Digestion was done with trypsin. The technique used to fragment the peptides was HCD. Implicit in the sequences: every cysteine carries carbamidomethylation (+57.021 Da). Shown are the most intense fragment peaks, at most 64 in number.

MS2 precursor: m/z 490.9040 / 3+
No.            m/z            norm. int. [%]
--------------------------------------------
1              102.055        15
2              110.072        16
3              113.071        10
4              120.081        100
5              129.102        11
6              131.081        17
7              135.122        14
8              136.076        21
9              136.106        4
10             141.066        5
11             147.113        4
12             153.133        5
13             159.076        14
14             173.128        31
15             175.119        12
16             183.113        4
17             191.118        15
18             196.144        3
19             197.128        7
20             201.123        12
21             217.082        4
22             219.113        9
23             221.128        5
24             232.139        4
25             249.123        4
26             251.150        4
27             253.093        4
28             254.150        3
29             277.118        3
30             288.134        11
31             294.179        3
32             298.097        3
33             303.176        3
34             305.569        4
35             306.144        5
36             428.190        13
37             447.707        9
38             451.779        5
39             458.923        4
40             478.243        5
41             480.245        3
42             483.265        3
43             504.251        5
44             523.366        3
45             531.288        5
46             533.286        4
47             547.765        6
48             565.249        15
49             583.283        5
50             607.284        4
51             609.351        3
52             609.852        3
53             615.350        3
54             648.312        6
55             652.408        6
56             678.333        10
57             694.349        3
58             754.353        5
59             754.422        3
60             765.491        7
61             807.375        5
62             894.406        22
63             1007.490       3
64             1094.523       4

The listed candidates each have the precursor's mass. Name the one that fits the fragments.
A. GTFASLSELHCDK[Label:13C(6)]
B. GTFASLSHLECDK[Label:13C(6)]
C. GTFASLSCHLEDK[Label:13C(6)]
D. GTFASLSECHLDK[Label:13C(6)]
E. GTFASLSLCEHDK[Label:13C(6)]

Best fit: A
Matched b and y ions stand at 14 for A, 12 for B, 11 for C, 12 for D and 11 for E.

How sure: almost certain
Peak assignments: 102.055 imm(E); 110.072 imm(H); 120.081 imm(F); 131.081 a2; 135.122 y1-H2O; 136.106 y1-NH3; 141.066 b2-H2O; 153.133 y1; 159.076 b2; 173.128 SL-CO internal; 183.113 SL-H2O internal; 191.118 FA-CO internal; 201.123 SL internal; 217.082 SE internal; 219.113 FA internal; 221.128 TF-CO internal; 249.123 TF internal; 251.150 LH internal; 288.134 b3-H2O; 298.097 HC internal; 306.144 b3; 428.190 y3; 447.707 y7++; 504.251 y8++; 547.765 y9++; 565.249 y4; 583.283 y10++; 678.333 y5; 807.375 y6; 894.406 y7; 1007.490 y8; 1094.523 y9